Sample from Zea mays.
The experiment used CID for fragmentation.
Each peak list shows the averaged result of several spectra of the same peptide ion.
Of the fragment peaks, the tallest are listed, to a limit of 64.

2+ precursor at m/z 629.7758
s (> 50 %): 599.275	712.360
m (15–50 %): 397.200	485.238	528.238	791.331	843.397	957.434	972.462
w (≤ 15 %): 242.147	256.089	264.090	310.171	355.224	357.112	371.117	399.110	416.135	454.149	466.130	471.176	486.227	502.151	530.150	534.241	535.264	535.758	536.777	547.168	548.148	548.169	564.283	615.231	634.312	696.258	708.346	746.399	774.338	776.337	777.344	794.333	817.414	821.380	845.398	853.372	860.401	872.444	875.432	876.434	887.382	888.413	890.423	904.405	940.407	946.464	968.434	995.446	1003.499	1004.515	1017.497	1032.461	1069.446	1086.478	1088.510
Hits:
* GDENMIAMSYK, 99%
Modifications: none
Chemical formula: C52H83N13O19S2
Calculated mass: 1257.5370 Da
Share of listed intensity explained: 44%
Order not shown by the fragments: G1-D2, Y10-K11
What each peak is:
- 310.171: y2+
- 397.200: y3+
- 399.110: b4-NH3+
- 416.135: b4+
- 528.238: y4+
- 530.150: b5-NH3+
- 547.168: b5+
- 599.275: y5+
- 712.360: y6+
- 843.397: y7+
- 940.407: y8-NH3+
- 957.434: y8+
- 1069.446: y9-NH3+
- 1086.478: y9+